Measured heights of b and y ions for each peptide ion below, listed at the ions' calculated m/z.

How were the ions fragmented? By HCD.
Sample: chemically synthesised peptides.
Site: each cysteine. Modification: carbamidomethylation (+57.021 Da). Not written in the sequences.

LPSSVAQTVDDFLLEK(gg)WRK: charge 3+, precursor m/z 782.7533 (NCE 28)
147.113 = 5% y1
211.144 = 16% b2
298.176 = 6% b3
430.741 = 5% y5++
484.277 = 8% b5
487.283 = 6% y6++
489.293 = 6% y3
617.359 = 8% y8++
674.872 = 6% y9++
683.372 = 10% b7
731.431 = 6% y4
732.386 = 8% y10++
781.920 = 10% y11++
832.444 = 29% y12++
860.474 = 16% y5
896.473 = 34% y13++
931.992 = 100% y14++
973.558 = 13% y6
981.526 = 23% y15++
1025.042 = 40% y16++
1068.558 = 79% y17++
1117.084 = 23% y18++
1260.611 = 6% b12

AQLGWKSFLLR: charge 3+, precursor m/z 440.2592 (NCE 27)
175.119 = 5% y1
200.103 = 38% b2
288.203 = 5% y2
313.187 = 3% b3
382.245 = 9% y6++
401.287 = 9% y3
475.285 = 10% y7++
503.795 = 43% y8++
548.355 = 10% y4
560.337 = 100% y9++
624.367 = 4% y10++
635.388 = 37% y5
763.482 = 14% y6
1006.583 = 2% y8

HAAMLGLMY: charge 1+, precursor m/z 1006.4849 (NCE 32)
182.081 = 4% y1
209.103 = 100% b2
280.140 = 83% b3
313.122 = 9% y2
411.181 = 73% b4
524.265 = 22% b5
581.286 = 40% b6
694.370 = 14% b7
825.411 = 6% b8

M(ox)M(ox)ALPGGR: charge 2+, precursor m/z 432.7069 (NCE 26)
175.119 = 2% y1
193.611 = 3% y4++
289.162 = 4% y3
295.078 = 25% b2
359.189 = 4% y7++
366.115 = 24% b3
386.215 = 100% y4
479.199 = 17% b4
499.299 = 30% y5
570.336 = 53% y6
717.371 = 6% y7

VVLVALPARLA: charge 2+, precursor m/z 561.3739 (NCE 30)
199.144 = 62% b2
264.169 = 2% y5++
312.228 = 53% b3
411.297 = 9% b4
430.277 = 1% y4
482.334 = 11% b5
527.330 = 88% y5
595.418 = 2% b6
640.414 = 35% y6
711.451 = 100% y7
810.520 = 46% y8
923.604 = 40% y9
1022.672 = 2% y10

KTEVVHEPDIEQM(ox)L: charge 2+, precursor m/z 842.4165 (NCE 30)
132.102 = 2% y1
230.150 = 8% b2
279.137 = 78% y2
359.193 = 5% b3
407.196 = 27% y3
412.219 = 3% b7++
458.261 = 16% b4
518.259 = 19% b9++
536.238 = 5% y4
557.329 = 27% b5
574.801 = 12% b10++
639.322 = 31% b11++
649.323 = 5% y5
694.388 = 48% b6
703.352 = 76% b12++
727.845 = 2% y12++
776.869 = 34% b13++
823.431 = 100% b7
861.402 = 37% y7
920.484 = 3% b8
990.445 = 5% y8
1035.510 = 19% b9
1127.504 = 12% y9
1148.595 = 26% b10
1277.637 = 35% b11
1325.641 = 1% y11
1405.696 = 14% b12